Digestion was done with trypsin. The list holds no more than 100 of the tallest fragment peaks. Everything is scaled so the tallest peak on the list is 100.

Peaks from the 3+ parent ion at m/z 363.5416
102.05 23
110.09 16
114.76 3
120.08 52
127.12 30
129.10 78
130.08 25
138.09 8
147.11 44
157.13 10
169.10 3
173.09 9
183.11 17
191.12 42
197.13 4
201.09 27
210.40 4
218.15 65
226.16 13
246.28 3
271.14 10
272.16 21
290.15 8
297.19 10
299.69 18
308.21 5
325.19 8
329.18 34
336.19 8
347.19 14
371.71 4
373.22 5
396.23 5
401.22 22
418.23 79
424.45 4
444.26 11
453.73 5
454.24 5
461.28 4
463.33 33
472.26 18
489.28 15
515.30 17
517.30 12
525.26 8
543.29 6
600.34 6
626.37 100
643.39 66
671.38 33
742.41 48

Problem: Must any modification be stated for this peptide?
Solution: Yes. To report: dehydration on T6.

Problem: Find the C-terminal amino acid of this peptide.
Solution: Lysine, i.e. K.

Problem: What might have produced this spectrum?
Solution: KAFAAT(-h2o)VAEAK, high, 90%

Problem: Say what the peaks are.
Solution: 418.23 is y4+; 129.10 is y1-H2O+; 643.39 is a7+; 218.15 is y2+; 120.08 is imm(F); 742.41 is b8+; 147.11 is y1+; 329.18 is y3-H2O+; 671.38 is b7+; 201.09 is int. AE; 102.05 is imm(E); 401.22 is b4-NH3+; 472.26 is b5-NH3+; 183.11 is b2-NH3+; 489.28 is b5+; 347.19 is y3+; 517.30 is y5+; 173.09 is int. AE-CO; 290.15 is int. AFA; 336.19 is b7++; 325.19 is int. AAT(-h2o)V; 600.34 is y6+; 461.28 is a5+; 371.71 is b8++

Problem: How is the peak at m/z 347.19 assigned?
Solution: The ion at m/z 347.19 is y3+, corresponding to the last 3 residues (EAK), charge 1+.

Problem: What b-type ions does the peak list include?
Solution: b5, b7 and b8.

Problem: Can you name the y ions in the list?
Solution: y1, y2, y3, y4, y5 and y6.